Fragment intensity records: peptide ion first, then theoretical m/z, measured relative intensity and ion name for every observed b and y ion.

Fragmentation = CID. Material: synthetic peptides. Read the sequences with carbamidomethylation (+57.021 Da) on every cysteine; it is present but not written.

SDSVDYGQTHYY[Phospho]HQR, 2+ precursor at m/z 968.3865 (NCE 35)
303.178 Th, 30 = y2
440.236 Th, 70 = y3
504.194 Th, 20 = b5
542.722 Th, 20 = y7(2+)
635.262 Th, 80 = y9(2+)
667.257 Th, 10 = b6
683.266 Th, 190 = y4
716.793 Th, 999 = y10(2+)
724.278 Th, 20 = b7
774.307 Th, 210 = y11(2+)
823.841 Th, 40 = y12(2+)
846.329 Th, 250 = y5
852.337 Th, 20 = b8
867.357 Th, 849 = y13(2+)
881.331 Th, 20 = b14(2+)
953.385 Th, 40 = b9
983.388 Th, 240 = y6
1084.436 Th, 210 = y7
1090.444 Th, 90 = b10
1212.495 Th, 10 = y8
1253.507 Th, 130 = b11
1269.516 Th, 180 = y9
1432.579 Th, 50 = y10
1496.537 Th, 60 = b12
1547.606 Th, 30 = y11
1633.595 Th, 40 = b13
1761.654 Th, 50 = b14

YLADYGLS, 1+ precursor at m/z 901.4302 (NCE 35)
439.219 Th, 30 = y4
463.219 Th, 60 = b4
554.246 Th, 30 = y5
625.283 Th, 50 = y6
626.282 Th, 160 = b5
683.304 Th, 200 = b6
738.367 Th, 20 = y7
796.388 Th, 999 = b7

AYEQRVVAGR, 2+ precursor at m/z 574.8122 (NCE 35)
175.119 Th, 50 = y1
232.140 Th, 50 = y2
235.108 Th, 60 = b2
251.161 Th, 10 = y5(2+)
303.178 Th, 140 = y3
329.211 Th, 20 = y6(2+)
364.150 Th, 30 = b3
393.241 Th, 999 = y7(2+)
402.246 Th, 190 = y4
457.762 Th, 40 = y8(2+)
492.209 Th, 30 = b4
501.314 Th, 250 = y5
539.294 Th, 50 = y9(2+)
648.310 Th, 80 = b5
657.415 Th, 20 = y6
747.378 Th, 50 = b6
785.474 Th, 40 = y7
846.447 Th, 120 = b7
917.484 Th, 70 = b8
974.505 Th, 140 = b9

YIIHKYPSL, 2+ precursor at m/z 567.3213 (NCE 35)
219.134 Th, 40 = y2
264.152 Th, 20 = b4(2+)
277.155 Th, 330 = b2
304.176 Th, 20 = y5(2+)
316.187 Th, 230 = y3
372.706 Th, 310 = y6(2+)
390.239 Th, 50 = b3
409.732 Th, 10 = b6(2+)
429.248 Th, 999 = y7(2+)
458.258 Th, 140 = b7(2+)
479.250 Th, 300 = y4
485.790 Th, 130 = y8(2+)
501.774 Th, 170 = b8(2+)
527.298 Th, 180 = b4
607.345 Th, 450 = y5
655.393 Th, 120 = b5
744.404 Th, 779 = y6
818.456 Th, 360 = b6
857.488 Th, 559 = y7
915.509 Th, 20 = b7

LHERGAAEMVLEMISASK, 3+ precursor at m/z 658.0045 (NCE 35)
234.145 Th, 40 = y2
251.150 Th, 60 = b2
297.161 Th, 10 = b5(2+)
305.182 Th, 100 = y3
368.198 Th, 50 = b7(2+)
383.194 Th, 10 = y7(2+)
392.214 Th, 340 = y4
432.720 Th, 180 = b8(2+)
439.736 Th, 40 = y8(2+)
489.270 Th, 90 = y9(2+)
498.240 Th, 829 = b9(2+)
505.298 Th, 210 = y5
536.294 Th, 40 = b4
547.774 Th, 999 = b10(2+)
554.791 Th, 60 = y10(2+)
593.315 Th, 30 = b5
604.316 Th, 649 = b11(2+)
619.312 Th, 30 = y11(2+)
636.339 Th, 709 = y6
664.353 Th, 20 = b6
668.838 Th, 470 = b12(2+)
734.358 Th, 500 = b13(2+)
735.390 Th, 80 = b7
765.381 Th, 699 = y7
790.900 Th, 500 = b14(2+)
796.910 Th, 50 = y15(2+)
834.416 Th, 410 = b15(2+)
861.432 Th, 300 = y16(2+)
864.432 Th, 120 = b8
869.934 Th, 120 = b16(2+)
878.465 Th, 799 = y8
913.450 Th, 300 = b17(2+)
929.961 Th, 20 = y17(2+)
977.534 Th, 240 = y9
995.473 Th, 190 = b9
1094.541 Th, 130 = b10
1108.574 Th, 70 = y10
1207.625 Th, 10 = b11